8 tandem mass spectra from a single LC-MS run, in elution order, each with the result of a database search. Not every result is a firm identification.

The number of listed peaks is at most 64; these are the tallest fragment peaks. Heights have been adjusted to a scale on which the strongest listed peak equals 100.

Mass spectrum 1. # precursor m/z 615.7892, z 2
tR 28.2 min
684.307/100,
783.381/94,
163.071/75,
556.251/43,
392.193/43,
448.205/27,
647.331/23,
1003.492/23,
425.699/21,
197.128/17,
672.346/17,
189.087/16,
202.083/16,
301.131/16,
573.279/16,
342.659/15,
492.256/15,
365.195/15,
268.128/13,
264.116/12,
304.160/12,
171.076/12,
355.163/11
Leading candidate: VPGTHYQPSTSG (0.80); or anything else (0.20)
Interpreted peaks:
163.071 → y2
264.116 → y3
448.205 → y5
197.128 → b2
492.256 → b5
783.381 → b7
392.193 → b7++
171.076 → int(ST-H2O)
189.087 → int(ST)
301.131 → int(HY)
556.251 → int(PGTHY)
684.307 → int(PGTHYQ)

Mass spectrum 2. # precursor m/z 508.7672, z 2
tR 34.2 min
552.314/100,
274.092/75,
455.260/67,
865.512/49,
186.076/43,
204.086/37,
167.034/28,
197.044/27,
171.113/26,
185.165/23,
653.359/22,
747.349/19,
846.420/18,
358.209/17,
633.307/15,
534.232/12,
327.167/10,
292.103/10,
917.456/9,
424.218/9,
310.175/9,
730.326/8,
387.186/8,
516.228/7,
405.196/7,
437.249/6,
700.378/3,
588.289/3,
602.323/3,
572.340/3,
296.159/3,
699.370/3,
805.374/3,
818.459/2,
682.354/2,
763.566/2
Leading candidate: VAVNVEET(+27.99)K (0.85); or anything else (0.15)
Interpreted peaks:
405.196 → y3
534.232 → y4
633.307 → y5
747.349 → y6
846.420 → y7
917.456 → y8
171.113 → b2
387.186 → y3-H2O
516.228 → y4-H2O
730.326 → y6-NH3

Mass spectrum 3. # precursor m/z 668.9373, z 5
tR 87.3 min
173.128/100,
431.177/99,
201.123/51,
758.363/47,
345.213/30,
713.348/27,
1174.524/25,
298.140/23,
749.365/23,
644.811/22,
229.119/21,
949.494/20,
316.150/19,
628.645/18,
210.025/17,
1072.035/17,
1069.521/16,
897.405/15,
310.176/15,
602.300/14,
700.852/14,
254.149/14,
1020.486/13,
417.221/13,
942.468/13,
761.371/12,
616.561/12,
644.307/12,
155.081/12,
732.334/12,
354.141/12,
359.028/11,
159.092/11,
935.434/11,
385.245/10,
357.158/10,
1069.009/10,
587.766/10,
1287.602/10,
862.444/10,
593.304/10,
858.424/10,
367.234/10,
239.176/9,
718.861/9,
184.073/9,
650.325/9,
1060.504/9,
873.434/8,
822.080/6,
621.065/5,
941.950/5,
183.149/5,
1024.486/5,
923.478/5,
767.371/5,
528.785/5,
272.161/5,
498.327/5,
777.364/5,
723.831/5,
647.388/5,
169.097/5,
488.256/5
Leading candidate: IGTLLPMQSVYPGITSHVHVQMC(+57.02)DKSDPTK selected as M+1 (0.90)
Interpreted peaks:
345.213 → y3
935.434 → y16++
1020.486 → y18++
1069.009 → y19++
767.371 → y20+++
272.161 → b3
385.245 → b4
498.327 → b5
1060.504 → y19-NH3++
254.149 → b3-H2O
367.234 → b4-H2O

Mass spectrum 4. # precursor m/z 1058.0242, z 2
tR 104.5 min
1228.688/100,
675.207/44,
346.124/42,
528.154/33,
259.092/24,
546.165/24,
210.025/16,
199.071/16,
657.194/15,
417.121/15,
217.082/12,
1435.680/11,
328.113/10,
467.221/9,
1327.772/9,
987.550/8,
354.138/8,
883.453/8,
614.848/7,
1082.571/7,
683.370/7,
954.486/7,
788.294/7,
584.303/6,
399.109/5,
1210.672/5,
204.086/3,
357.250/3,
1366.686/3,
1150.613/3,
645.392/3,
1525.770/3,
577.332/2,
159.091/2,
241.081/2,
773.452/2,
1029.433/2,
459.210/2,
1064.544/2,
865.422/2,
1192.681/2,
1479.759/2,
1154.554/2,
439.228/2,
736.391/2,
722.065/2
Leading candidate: C(+39.99)WSEELVPGSTIQVAEAKK (0.40); or anything else (0.60)
Interpreted peaks:
645.392 → y6
773.452 → y7
1228.688 → y12
614.848 → y12++
417.121 → b3
546.165 → b4
675.207 → b5
788.294 → b6
1210.672 → y12-H2O
399.109 → b3-H2O
528.154 → b4-H2O
657.194 → b5-H2O
199.071 → int(SE-H2O)
217.082 → int(SE)
241.081 → int(EE-H2O)
259.092 → int(EE)
328.113 → int(SEE-H2O)
346.124 → int(SEE)
459.210 → int(SEEL)
584.303 → int(PGSTIQ)
159.091 → Imm-W

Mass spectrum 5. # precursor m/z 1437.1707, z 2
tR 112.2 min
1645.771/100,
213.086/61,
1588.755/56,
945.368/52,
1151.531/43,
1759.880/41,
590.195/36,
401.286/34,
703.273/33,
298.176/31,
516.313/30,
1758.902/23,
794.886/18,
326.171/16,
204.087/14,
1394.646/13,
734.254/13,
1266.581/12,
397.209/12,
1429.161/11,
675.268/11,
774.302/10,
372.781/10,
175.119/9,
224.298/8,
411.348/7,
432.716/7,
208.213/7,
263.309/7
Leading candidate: C(+39.99)YAPDIANGAVIGPPKDNYNEDDILR (0.35); or anything else (0.65)
Interpreted peaks:
175.119 → y1
401.286 → y3
516.313 → y4
1151.531 → y9
1266.581 → y10
1394.646 → y11
1588.755 → y13
794.886 → y13++
1645.771 → y14
590.195 → b5
703.273 → b6
774.302 → b7
945.368 → b9
213.086 → int(PD)
326.171 → int(PDI)
397.209 → int(APDI)

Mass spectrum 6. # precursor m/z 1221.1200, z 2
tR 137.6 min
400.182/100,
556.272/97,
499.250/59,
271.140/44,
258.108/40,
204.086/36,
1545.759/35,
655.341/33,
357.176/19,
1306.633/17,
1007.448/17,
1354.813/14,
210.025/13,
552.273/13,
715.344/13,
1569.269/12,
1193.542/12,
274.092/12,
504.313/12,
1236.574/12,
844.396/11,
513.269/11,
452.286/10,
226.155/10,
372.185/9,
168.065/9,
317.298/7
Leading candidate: (+43.01)-VQEVGVLQPAAISVYEYYNQK (0.90)
Interpreted peaks:
552.273 → y4
715.344 → y5
1007.448 → y7
1193.542 → y9
1306.633 → y10
1545.759 → y13
271.140 → b2
400.182 → b3
499.250 → b4
556.272 → b5
655.341 → b6
372.185 → a3
258.108 → int(QE)
357.176 → int(QEV)

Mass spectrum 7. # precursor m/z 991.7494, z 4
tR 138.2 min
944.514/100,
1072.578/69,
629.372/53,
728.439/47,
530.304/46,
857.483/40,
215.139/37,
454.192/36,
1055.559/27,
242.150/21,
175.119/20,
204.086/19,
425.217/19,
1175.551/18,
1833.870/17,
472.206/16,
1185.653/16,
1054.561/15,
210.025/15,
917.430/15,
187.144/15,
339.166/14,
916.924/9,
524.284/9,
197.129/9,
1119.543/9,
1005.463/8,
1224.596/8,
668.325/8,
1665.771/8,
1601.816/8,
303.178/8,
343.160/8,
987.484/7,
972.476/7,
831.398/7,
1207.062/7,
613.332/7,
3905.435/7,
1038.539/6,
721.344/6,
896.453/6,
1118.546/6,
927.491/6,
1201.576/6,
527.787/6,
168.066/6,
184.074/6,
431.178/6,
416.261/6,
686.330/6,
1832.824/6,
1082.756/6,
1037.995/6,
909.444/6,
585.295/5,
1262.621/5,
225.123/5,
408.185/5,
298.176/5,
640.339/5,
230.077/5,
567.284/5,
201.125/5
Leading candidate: ELNDLTAEM(+15.99)EDKADDDSKLVLTITTLQSEVVNLQR selected as M+1 (0.90)
Interpreted peaks:
175.119 → y1
303.178 → y2
416.261 → y3
530.304 → y4
629.372 → y5
728.439 → y6
857.483 → y7
944.514 → y8
1072.578 → y9
1185.653 → y10
472.206 → b4
585.295 → b5
686.330 → b6
927.491 → y8-NH3
1054.561 → y9-H2O
1055.559 → y9-NH3
527.787 → y9-H2O++
225.123 → b2-H2O
339.166 → b3-H2O
454.192 → b4-H2O
567.284 → b5-H2O
668.325 → b6-H2O
215.139 → a2
230.077 → int(ND)
242.150 → int(LQ)
343.160 → int(LND)

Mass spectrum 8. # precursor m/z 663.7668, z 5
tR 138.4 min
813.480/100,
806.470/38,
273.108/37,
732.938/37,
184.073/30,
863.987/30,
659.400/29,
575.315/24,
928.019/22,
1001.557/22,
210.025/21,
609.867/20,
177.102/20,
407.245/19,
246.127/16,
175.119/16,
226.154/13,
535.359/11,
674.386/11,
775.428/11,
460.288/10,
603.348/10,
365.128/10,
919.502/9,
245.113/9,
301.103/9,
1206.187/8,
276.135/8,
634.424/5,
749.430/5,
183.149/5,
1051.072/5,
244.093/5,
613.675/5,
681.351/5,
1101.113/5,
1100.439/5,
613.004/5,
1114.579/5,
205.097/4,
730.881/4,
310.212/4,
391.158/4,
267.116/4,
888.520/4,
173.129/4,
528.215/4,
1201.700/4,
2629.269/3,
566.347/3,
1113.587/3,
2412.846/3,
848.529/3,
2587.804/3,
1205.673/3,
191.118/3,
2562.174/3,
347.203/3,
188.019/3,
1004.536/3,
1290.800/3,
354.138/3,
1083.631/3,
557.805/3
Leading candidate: GFC(+57.02)IAEPKPLVVFQDFFVSLRLPYSVKR selected as M+2 (0.99)
Interpreted peaks:
175.119 → y1
749.430 → y6
566.347 → y9++
609.867 → y10++
659.400 → y11++
732.938 → y12++
806.470 → y13++
863.987 → y14++
928.019 → y15++
1001.557 → y16++
1051.072 → y17++
1205.673 → y20++
205.097 → b2
365.128 → b3
1113.587 → b10
1201.700 → y10-NH3
919.502 → y15-NH3++
177.102 → a2
310.212 → int(PLV)
391.158 → int(FQD)
535.359 → int(PKPLV)
575.315 → int(PYSVK)
634.424 → int(PKPLVV)

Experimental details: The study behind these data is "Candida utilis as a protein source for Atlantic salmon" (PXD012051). Sampled organism(s): Salmo salar. The sample: material: blood plasma. The digesting enzyme was trypsin. The instrument in this experiment was Q Exactive.